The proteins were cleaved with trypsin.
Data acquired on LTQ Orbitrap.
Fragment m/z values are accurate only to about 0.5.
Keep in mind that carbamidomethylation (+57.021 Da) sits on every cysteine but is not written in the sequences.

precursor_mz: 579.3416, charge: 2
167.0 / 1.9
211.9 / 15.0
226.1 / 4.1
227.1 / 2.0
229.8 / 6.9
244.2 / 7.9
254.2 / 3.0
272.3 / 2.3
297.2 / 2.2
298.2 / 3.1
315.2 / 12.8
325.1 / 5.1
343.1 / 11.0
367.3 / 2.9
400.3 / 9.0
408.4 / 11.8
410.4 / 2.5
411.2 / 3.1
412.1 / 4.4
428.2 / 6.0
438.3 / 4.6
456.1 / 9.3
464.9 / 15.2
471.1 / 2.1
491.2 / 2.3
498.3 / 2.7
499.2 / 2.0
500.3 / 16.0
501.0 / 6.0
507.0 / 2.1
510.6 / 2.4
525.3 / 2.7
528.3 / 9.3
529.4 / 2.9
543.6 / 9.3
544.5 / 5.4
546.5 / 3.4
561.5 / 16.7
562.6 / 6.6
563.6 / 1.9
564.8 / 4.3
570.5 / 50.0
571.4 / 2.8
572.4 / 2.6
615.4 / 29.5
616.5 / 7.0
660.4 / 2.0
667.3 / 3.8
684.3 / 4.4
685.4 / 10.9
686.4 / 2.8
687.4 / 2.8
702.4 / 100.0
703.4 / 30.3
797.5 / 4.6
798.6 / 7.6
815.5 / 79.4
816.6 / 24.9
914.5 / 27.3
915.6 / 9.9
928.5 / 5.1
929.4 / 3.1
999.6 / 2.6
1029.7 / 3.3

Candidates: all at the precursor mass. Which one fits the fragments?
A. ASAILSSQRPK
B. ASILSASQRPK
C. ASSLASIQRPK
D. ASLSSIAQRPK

A (ASAILSSQRPK).

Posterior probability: 0.99
Fragment assignments:
y2-H2O	226.1
y2	244.2
a4	315.2
b4-H2O	325.1
b4	343.1
y3	400.3
y7^2	408.4
b5-H2O	438.3
y8^2	464.9
y9^2	500.3
b6-H2O	525.3
y4	528.3
y4 iso1	529.4
prec-H2O^2	570.5
y5	615.4
y5 iso1	616.5
y6-H2O	684.3
y6-NH3	685.4
y6-NH3 iso1	686.4
y6	702.4
y6 iso1	703.4
y7-H2O	797.5
y7	815.5
y7 iso1	816.6
b9	914.5
b9 iso1	915.6
y8	928.5
y8 iso1	929.4
y9	999.6